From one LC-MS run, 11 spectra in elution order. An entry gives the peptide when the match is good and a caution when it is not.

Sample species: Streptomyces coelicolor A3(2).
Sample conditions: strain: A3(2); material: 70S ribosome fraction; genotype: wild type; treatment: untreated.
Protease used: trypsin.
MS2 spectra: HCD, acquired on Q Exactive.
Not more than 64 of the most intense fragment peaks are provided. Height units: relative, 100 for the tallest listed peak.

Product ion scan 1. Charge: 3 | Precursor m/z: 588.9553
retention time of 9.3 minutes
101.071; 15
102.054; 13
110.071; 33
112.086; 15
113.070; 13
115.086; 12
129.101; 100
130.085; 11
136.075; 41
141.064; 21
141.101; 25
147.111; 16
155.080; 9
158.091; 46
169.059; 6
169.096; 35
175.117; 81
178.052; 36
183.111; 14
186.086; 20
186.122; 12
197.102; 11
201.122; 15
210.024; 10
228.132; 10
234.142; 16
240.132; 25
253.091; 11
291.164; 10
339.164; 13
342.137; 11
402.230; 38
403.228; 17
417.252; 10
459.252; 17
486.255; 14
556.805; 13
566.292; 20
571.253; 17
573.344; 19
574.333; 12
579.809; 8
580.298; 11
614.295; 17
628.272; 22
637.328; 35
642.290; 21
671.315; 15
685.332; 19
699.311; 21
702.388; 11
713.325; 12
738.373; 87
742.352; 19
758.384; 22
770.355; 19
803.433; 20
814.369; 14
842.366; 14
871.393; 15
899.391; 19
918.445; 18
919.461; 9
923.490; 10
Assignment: GRDGGAGAAEK(cam)TAYVER
Match probability: 65%
Also possible: none
Annotation: Imm-E at 102.054; Imm-R-NH3 at 112.086; Imm-Y at 136.075; y1-NH3 at 158.091; y1 at 175.117; int(GGA) at 186.086; b2-NH3 at 197.102; y3 at 403.228; y4 at 566.292; b7 at 571.253; a8 at 614.295; y5 at 637.328; b8 at 642.290; a9 at 685.332; b9 at 713.325; y6 at 738.373; a10 at 814.369; b10 at 842.366; y7 at 923.490

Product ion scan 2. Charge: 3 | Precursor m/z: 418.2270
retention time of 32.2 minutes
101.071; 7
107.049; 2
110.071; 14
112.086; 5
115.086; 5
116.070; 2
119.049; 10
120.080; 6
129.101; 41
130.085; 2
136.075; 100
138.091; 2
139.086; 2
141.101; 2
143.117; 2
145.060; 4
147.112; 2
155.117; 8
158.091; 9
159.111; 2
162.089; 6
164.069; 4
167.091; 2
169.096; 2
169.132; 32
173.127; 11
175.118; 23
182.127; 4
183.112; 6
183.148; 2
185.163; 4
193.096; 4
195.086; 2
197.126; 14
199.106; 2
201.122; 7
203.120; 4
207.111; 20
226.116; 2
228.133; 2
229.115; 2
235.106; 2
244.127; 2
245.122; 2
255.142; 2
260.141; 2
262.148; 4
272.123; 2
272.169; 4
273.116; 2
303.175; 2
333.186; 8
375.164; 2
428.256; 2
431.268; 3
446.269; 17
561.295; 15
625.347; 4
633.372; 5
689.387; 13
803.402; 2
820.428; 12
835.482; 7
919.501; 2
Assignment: YAPVMKDLASR at M+2
Match probability: 90%
Also possible: none
Annotation: Imm-R-NH3 at 112.086; Imm-Y at 136.075; int(AP-CO) at 141.101; y1-NH3 at 158.091; int(AP) at 169.096; int(PV-CO) at 169.132; y1 at 175.118; int(PV) at 197.126; int(DL-CO) at 201.122; a2 at 207.111; int(DL) at 229.115; b2 at 235.106; int(KD) at 244.127; y2-NH3 at 245.122; int(MK) at 260.141; y2 at 262.148; y3 at 333.186; int(MKD) at 375.164; y4-H2O at 428.256; y4 at 446.269; y5 at 561.295; y6 at 689.387; y7-NH3 at 803.402; y7 at 820.428; y8 at 919.501

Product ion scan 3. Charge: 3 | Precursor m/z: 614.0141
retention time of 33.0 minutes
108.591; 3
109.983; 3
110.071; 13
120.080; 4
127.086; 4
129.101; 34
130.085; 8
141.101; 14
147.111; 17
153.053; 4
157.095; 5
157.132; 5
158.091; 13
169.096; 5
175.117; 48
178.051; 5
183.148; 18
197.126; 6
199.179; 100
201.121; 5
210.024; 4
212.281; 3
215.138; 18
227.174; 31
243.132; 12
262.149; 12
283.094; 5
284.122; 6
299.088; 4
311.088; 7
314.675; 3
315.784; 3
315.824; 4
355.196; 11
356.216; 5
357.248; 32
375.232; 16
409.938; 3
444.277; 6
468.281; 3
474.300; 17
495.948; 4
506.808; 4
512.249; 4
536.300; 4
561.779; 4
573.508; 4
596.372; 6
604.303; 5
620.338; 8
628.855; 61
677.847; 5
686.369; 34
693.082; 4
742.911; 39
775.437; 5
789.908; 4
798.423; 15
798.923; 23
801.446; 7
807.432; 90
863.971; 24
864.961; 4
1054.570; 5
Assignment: IIELDK(cam)NRNNVVLSR
Match probability: 90%
Also possible: none
Annotation: y1-NH3 at 158.091; y1 at 175.117; a2 at 199.179; int(LS) at 201.121; int(IE-CO) at 215.138; b2 at 227.174; int(IE) at 243.132; y2 at 262.149; b3 at 356.216; y3 at 375.232; y4 at 474.300; y9++ at 536.300; y10-NH3++ at 620.338; y10++ at 628.855; y11++ at 686.369; y12++ at 742.911; y13-H2O++ at 798.423; y13-NH3++ at 798.923; y7 at 801.446; y13++ at 807.432; y14++ at 863.971; y9-NH3 at 1054.570

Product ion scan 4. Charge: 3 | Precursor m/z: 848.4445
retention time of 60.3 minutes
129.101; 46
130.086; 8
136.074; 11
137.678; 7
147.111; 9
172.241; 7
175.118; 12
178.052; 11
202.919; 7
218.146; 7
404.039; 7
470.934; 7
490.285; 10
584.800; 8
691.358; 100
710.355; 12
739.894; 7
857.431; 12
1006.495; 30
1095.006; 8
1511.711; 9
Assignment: EALVNIRAEAGGVDAADFAEKLQR
Match probability: 60%
Also possible: none
Annotation: y1 at 175.118; y13++ at 710.355

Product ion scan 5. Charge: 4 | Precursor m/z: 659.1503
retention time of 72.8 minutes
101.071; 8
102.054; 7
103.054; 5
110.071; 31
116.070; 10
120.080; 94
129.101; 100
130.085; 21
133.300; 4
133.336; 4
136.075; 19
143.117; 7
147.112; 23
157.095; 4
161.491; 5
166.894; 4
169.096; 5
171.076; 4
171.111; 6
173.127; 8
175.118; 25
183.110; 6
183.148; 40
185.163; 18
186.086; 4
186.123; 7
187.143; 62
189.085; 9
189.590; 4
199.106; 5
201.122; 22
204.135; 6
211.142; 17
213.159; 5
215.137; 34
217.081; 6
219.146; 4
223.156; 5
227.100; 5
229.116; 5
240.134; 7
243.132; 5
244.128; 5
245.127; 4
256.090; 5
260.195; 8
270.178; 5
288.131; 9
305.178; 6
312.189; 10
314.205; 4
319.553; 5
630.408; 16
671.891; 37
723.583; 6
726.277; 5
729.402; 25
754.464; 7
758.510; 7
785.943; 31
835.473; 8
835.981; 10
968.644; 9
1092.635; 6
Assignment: TLIKDLSPEKPITVEPIKGLTVLK at M+1
Match probability: 90%
Also possible: none
Annotation: Imm-E at 102.054; y1-H2O at 129.101; y1-NH3 at 130.085; y1 at 147.112; a2 at 187.143; b2 at 215.137; y2 at 260.195; int(PIT) at 312.189; int(ITV) at 314.205; y6 at 630.408; y14++ at 754.464; y7 at 758.510; y9 at 968.644

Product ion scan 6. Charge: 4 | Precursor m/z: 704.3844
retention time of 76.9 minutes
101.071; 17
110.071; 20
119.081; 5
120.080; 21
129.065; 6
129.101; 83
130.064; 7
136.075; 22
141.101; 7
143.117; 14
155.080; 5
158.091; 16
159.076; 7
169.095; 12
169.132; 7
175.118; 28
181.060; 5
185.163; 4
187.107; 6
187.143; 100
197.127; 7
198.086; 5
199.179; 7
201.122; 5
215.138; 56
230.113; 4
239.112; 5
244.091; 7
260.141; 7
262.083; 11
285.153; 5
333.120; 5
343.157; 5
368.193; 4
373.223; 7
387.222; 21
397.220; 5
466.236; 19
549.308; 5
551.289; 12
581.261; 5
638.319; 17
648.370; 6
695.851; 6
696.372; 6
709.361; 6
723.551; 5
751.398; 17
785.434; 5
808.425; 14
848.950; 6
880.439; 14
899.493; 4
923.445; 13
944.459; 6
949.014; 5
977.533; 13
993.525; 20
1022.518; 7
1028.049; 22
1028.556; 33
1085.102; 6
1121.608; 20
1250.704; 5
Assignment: TLVANM(ox)ITGVTQGYVKKLEISGVGYR at M+1
Match probability: 90%
Also possible: none
Annotation: Imm-Q at 101.071; Imm-Y at 136.075; y1-NH3 at 158.091; int(TG) at 159.076; y1 at 175.118; a2 at 187.143; b2-H2O at 197.127; int(VT) at 201.122; b2 at 215.138; int(TQ) at 230.113; int(NM(ox)) at 262.083; int(VAN) at 285.153; int(ANM(ox)) at 333.120; y5 at 551.289; y6 at 638.319; y7 at 751.398; y15++ at 848.950; y8 at 880.439; y16++ at 899.493; y17++ at 949.014; y18++ at 977.533; y9 at 993.525; y19++ at 1028.049; y19++ iso1 at 1028.556; y10 at 1121.608

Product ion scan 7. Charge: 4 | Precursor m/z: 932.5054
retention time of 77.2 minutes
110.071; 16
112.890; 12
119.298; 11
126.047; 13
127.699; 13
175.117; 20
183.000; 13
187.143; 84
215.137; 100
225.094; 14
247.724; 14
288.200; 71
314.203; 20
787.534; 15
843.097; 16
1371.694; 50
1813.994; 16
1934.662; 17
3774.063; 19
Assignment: TIVIEGGVISDHKGINLPGAAVNVPALSEKDVEDLR at M+1
Match probability: 55%
Also possible: none
Annotation: Imm-H at 110.071; y1 at 175.117; a2 at 187.143; b2 at 215.137; y2 at 288.200; b3 at 314.203; y12 at 1371.694

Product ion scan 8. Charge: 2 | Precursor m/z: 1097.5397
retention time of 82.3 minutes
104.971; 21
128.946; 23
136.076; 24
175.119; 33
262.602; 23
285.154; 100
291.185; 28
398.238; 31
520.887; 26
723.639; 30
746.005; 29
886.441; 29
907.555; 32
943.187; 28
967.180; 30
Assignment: NAVLYAGEVNFEALGMANGPR at M+1
Match probability: 60%
Also possible: none
Annotation: Imm-Y at 136.076; y1 at 175.119; b3 at 285.154; b4 at 398.238; y9 at 886.441

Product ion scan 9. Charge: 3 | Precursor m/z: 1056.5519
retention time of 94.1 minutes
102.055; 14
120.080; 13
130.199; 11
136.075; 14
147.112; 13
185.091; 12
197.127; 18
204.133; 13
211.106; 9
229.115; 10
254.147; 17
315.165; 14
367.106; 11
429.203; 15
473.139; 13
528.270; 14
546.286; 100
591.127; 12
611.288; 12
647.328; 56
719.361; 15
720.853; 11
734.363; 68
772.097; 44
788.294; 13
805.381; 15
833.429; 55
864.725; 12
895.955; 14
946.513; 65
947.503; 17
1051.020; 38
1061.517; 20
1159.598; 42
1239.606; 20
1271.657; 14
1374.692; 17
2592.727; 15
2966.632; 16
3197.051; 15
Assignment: GLTLYPHQEEALIEVVSGANVIVSTPTGSGK at M+1
Match probability: 90%
Also possible: none
Annotation: Imm-E at 102.055; Imm-Y at 136.075; y1 at 147.112; y2 at 204.133; int(EV-H2O) at 211.106; int(EV) at 229.115; b3-H2O at 254.147; y7-H2O++ at 315.165; y6-H2O at 528.270; y6 at 546.286; b11-H2O++ at 611.288; y7 at 647.328; y8 at 734.363; y9 at 833.429; y10 at 946.513; b11 at 1239.606

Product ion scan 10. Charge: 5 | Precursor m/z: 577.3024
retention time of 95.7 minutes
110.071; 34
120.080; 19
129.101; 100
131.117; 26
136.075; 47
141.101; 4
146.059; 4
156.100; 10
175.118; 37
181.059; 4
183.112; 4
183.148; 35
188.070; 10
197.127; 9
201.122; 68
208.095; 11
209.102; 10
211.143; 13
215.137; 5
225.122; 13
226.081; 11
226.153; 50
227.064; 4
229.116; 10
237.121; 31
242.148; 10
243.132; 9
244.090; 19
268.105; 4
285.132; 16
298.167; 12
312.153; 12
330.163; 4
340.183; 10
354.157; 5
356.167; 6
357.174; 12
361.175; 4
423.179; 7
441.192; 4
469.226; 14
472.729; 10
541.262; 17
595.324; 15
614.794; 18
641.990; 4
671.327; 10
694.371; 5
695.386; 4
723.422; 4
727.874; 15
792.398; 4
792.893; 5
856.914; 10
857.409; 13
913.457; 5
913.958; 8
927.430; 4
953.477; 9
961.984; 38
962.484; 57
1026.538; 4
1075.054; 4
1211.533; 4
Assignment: LQDITYPKPLEELLFHAYDTYRR at M+1
Match probability: 99%
Also possible: none
Annotation: Imm-H at 110.071; Imm-F at 120.080; Imm-Y at 136.075; y1 at 175.118; b2-NH3 at 225.122; b2 at 242.148; y4++ at 298.167; int(DIT-H2O) at 312.153; int(DIT) at 330.163; int(PLE) at 340.183; int(FHA) at 356.167; b3 at 357.174; y8+++ at 361.175; int(PLEE) at 469.226; y7++ at 472.729; y8++ at 541.262; y4 at 595.324; y9++ at 614.794; y10++ at 671.327; int(PKPLEE) at 694.371; y11++ at 727.874; y12++ at 792.398; y12++ iso1 at 792.893; y13++ at 856.914; y13++ iso1 at 857.409; y14++ at 913.457; y14++ iso1 at 913.958; y7-NH3 at 927.430; y15-NH3++ at 953.477; y15++ at 961.984; y15++ iso1 at 962.484

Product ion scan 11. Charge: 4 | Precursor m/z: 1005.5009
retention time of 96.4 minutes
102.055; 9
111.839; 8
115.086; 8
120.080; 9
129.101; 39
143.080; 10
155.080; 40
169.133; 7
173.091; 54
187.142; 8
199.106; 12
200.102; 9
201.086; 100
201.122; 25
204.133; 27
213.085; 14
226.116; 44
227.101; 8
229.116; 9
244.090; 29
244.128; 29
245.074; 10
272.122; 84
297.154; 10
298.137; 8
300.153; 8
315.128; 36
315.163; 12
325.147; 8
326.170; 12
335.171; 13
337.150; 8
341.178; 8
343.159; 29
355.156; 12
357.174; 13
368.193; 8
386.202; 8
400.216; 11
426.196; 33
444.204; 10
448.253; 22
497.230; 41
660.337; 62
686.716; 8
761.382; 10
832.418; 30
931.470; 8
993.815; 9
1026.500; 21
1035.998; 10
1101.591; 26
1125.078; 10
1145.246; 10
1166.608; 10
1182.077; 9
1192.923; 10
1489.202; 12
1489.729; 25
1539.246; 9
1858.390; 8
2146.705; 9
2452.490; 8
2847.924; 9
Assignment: AEAATAAGADIVGSDELIDEVSKGRLDFDAVVATPDLMGK at M+1
Match probability: 90%
Also possible: none
Annotation: Imm-E at 102.055; int(AA-CO) at 115.086; Imm-F at 120.080; y1-H2O at 129.101; int(AA) at 143.080; a2 at 173.091; int(TP) at 199.106; int(AAG) at 200.102; b2 at 201.086; int(DI-CO) at 201.122; y2 at 204.133; int(PD) at 213.085; int(DI) at 229.116; int(GAD) at 244.090; a3 at 244.128; int(DE) at 245.074; b3 at 272.122; int(ADI) at 300.153; int(AGAD) at 315.128; a4 at 315.163; b4-H2O at 325.147; int(PDL) at 326.170; y3 at 335.171; b4 at 343.159; int(GADI) at 357.174; b5-H2O at 426.196; b5 at 444.204; y4 at 448.253; b6-H2O at 497.230; y6 at 660.337; y7 at 761.382; y8 at 832.418; y11 at 1101.591; y22++ at 1182.077